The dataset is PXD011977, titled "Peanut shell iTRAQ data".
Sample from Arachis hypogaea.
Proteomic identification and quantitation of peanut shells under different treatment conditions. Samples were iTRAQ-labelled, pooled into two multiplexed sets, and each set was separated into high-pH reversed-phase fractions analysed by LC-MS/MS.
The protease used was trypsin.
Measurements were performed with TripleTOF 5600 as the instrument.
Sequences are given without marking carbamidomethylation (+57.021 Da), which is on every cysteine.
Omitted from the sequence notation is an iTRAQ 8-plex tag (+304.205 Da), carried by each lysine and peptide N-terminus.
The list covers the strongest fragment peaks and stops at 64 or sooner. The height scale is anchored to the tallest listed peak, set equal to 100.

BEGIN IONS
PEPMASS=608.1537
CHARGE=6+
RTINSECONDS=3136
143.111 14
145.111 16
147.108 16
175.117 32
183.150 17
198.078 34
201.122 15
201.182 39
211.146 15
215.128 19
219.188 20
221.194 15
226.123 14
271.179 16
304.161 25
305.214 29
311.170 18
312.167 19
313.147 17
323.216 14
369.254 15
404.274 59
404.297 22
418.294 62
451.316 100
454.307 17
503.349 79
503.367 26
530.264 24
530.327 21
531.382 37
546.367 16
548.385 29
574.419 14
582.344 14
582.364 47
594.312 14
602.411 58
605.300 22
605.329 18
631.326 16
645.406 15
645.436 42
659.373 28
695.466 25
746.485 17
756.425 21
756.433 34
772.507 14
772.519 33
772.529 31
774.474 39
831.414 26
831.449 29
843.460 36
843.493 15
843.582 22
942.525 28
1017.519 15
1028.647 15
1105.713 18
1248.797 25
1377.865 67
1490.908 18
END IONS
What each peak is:
- 418.294: b1
- 645.436: b3
- 774.474: b4
- 531.382: b2
- 175.117: y1
- 305.214: whole tag
- 831.414: y7
- 304.161: y2
- 530.264: y4
- 605.300: prec-NH3^6
- 1017.519: y9
Assignment: LINEPVEGGEGNLFGQLAAGMPQSVTVTPEER
Confidence: probable, 90%
PTMs: only the fixed ones; Mass error: +7.6 ppm; Matched intensity: 21%; Backbone bonds with an ion: 9 of 31; Observed mass: 3642.879 Da; Order taken from the database: P5-Q23, S24-V25, T26-T28, P29-E30
Probable second peptide in the scan: KLGLIDEIVSPEELLR, charge 4, m/z 608.87; its peaks: y4 530.327, y5 659.373, y6 756.425, y7 843.460, y8 942.525